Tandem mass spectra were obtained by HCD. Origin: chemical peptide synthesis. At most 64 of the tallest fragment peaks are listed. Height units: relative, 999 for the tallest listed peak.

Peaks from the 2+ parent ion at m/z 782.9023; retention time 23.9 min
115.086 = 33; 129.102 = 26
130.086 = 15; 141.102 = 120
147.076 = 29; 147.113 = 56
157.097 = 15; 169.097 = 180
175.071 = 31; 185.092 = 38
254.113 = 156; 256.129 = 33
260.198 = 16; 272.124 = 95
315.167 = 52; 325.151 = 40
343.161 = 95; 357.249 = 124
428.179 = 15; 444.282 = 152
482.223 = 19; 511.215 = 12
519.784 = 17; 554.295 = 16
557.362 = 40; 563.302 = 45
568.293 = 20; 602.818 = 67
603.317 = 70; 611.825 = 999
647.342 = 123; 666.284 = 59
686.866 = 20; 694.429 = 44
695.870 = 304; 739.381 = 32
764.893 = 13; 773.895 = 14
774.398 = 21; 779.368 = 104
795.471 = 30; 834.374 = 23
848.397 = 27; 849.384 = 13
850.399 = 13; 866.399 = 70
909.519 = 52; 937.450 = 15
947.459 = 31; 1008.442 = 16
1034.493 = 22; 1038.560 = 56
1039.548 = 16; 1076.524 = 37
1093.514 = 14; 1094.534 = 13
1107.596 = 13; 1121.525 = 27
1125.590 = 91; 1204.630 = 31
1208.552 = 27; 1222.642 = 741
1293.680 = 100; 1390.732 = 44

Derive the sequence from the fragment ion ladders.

Since the precursor at m/z 782.9023 has charge 2+, its neutral mass is 1563.790 Da.

y series, reading in from the C-terminus, initial value water plus a proton (19.018):
y1 147.113: +128.095 = K
y2 260.198: +113.085 = L/I
y3 357.249: +97.051 = P
y4 444.282: +87.033 = S
y5 557.362: +113.080 = L/I
y6 694.429: +137.067 = H
y7 795.471: +101.042 = T
y8 909.519: +114.048 = N
y9 1038.560: +129.041 = E
y10 1125.590: +87.030 = S
y11 1222.642: +97.052 = P
y12 1293.680: +71.038 = A
y13 1390.732: +97.052 = P
Last y ion to MH+: 174.07 = a mass that would fit S + S

From a start of one proton (1.007), the b ions read from the N-terminal end:
b2 175.071: +174.064 = a mass that would fit S + S
b3 272.124: +97.053 = P
b4 343.161: +71.037 = A
b 1008.442: +665.281 = unidentified residues
b 1121.525: +113.083 = L/I
b 1208.552: +87.027 = S
MH+ - H2O - last b ion: 338.23 = unidentified residues

Combined: (174.064 Da)PAPSENTHLSPLK. These steps give only the mass of each gap. Each L may be isoleucine.

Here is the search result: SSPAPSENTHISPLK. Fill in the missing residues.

Gap 174.064 -> SS (174.064)
Total: 1563.789 Da calculated, 1563.790 Da from the precursor.

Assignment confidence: confident, 99%
Fragment assignments:
611.825  y11++
1222.642  y11+
695.870  y13++
169.097  PA internal
254.113  b3-H2O+
444.282  y4+
357.249  y3+
647.342  y12++
141.102  PA-CO internal
1293.680  y12+
343.161  b4+
272.124  b3+
1125.590  y10+
603.317  y11-NH3++
602.818  y11-H2O++
666.284  PSENTH internal
1038.560  y9+
147.113  y1+
909.519  y8+
315.167  a4+
563.302  y10++
1390.732  y13+
694.429  y6+
557.362  y5+
325.151  b4-H2O+
185.092  SP internal
256.129  SPA internal
739.381  y14++
175.071  b2+
1204.630  y11-H2O+
795.471  y7+
147.076  a2+
1208.552  b12+
1121.525  b11+
129.102  y1-H2O+
774.398  precursor-H2O++ iso1
686.866  y13-H2O++
482.223  PAPSE internal
519.784  y9++
554.295  y10-H2O++
260.198  y2+
1008.442  b10+
157.097  SP-CO internal
428.179  PSEN internal
130.086  y1-NH3+
773.895  precursor-H2O++